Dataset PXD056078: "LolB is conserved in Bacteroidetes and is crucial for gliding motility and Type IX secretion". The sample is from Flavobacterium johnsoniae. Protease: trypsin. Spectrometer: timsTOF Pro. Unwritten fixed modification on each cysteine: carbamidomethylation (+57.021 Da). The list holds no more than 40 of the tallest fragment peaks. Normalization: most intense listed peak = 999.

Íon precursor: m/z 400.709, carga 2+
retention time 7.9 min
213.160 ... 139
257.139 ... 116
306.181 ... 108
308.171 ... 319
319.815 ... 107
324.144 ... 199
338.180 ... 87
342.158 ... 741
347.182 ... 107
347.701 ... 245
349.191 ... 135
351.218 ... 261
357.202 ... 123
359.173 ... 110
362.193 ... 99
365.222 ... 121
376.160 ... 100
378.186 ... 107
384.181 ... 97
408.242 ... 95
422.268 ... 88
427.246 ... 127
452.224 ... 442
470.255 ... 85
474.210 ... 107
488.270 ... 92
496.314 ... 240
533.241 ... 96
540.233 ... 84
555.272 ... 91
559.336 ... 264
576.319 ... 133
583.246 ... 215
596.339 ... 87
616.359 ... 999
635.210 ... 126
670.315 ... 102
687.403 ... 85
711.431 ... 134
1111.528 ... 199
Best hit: SHLNMAK 90%
Elemental formula: C33H57N11O10S
Calculated mass: 799.4011 Da
Intensity explained: 11%
Bonds covered: 3 of 6
Observed mass: 799.403 Da
Stretches of unproven order: S1-H2, M5-K7
Fragment assignments: 338.180 = b3+, 349.191 = y3+, 452.224 = b4+, 576.319 = y5+